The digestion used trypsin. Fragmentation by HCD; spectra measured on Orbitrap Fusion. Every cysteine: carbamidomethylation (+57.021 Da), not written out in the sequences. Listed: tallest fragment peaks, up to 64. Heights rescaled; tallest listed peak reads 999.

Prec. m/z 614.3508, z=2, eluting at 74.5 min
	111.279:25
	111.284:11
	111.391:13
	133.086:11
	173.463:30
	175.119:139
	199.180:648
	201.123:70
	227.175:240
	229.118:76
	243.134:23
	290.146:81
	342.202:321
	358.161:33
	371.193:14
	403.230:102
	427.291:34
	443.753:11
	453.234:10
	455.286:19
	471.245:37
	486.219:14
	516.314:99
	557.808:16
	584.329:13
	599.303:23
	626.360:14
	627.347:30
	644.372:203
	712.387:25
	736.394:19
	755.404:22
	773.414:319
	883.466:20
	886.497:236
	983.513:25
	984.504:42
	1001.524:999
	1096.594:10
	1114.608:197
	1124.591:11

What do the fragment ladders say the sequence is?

Precursor m/z 614.3508, charge 2+, neutral mass 1226.687 Da.

y series, read from the C-terminus, beginning at water plus a proton (19.018):
y1 175.119: +156.101 = R
y2 290.146: +115.027 = D
y3 403.230: +113.084 = L/I
y4 516.314: +113.084 = L/I
y5 644.372: +128.058 = Q
y6 773.414: +129.042 = E
y7 886.497: +113.083 = L/I
y8 1001.524: +115.027 = D
y9 1114.608: +113.084 = L/I
Whole peptide (MH+) minus the last y ion: 113.09 = L/I

b series | from N-terminus | start H+ (1.007):
b2 227.175: +226.168 = a mass that would fit L/I + L/I
b3 342.202: +115.027 = D
b4 455.286: +113.084 = L/I
b5 584.329: +129.043 = E
b6 712.387: +128.058 = Q

The spectrum is assigned to ILDLEQLLDR, calculated mass 1226.687 Da. The steps do not tell L from I, so the letters chosen there are not shown by the ladders.

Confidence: confident
Assignments:
mz,ion
175.12,y1
290.15,y2
403.23,y3
516.31,y4
644.37,y5
773.41,y6
886.50,y7
443.75,y7²⁺
1001.52,y8
1114.61,y9
557.81,y9²⁺
227.18,b2
342.20,b3
455.29,b4
584.33,b5
712.39,b6
626.36,y5-H2O
627.35,y5-NH3
755.40,y6-H2O
983.51,y8-H2O
984.50,y8-NH3
1096.59,y9-H2O
199.18,a2
427.29,a4
201.12,LD-CO internal
229.12,LD internal
243.13,LE internal
358.16,DLE internal
371.19,LEQ internal
471.25,LDLE internal
486.22,DLEQ internal